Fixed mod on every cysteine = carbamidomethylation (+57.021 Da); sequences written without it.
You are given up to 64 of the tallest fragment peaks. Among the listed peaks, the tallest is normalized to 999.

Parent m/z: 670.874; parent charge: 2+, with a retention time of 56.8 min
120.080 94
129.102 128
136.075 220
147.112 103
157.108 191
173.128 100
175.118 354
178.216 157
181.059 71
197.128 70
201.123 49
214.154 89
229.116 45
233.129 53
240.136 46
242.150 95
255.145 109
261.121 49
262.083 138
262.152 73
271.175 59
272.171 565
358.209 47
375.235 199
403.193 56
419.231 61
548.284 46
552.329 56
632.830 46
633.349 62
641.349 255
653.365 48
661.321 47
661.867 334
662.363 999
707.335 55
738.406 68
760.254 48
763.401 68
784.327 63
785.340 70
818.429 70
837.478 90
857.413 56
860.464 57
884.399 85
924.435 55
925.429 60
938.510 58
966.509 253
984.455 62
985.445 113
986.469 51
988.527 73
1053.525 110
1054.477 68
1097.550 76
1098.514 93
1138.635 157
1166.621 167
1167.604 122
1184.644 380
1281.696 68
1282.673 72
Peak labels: 175.118 (y1) | 375.235 (y3) | 860.464 (y7) | 988.527 (y8) | 1184.644 (y10) | 552.329 (b5) | 738.406 (b6) | 837.478 (b7) | 966.509 (b8) | 1166.621 (b10) | 157.108 (y1-H2O) | 271.175 (y2-NH3) | 358.209 (y3-NH3) | 1167.604 (y10-NH3) | 1138.635 (a10) | 661.867 (precursor-H2O²⁺) | 662.363 (precursor-NH3²⁺) | 173.128 (int(SL-CO)) | 197.128 (int(PV)) | 201.123 (int(SL))
Proposed peptides:
1. RPVQAWVESLR, probability 99%
Mods: none
Formula: C60H97N19O16
Monoisotopic mass: 1339.7361 Da
Explained intensity: 49%
Cleavages seen: 8 of 10
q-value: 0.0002
Source protein: Large ribosomal subunit protein uL4m (MRPL4, Q9BYD3)
Precursor neutral mass: 1339.733 Da

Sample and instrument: Sample source (organism): Homo sapiens. The sample: material: retinal pigment epithelium, organelle-enriched fraction; clinical group: early AMD (Minnesota Grading System stage 2). Digested with trypsin. Mass spectrometer: Orbitrap Fusion Lumos.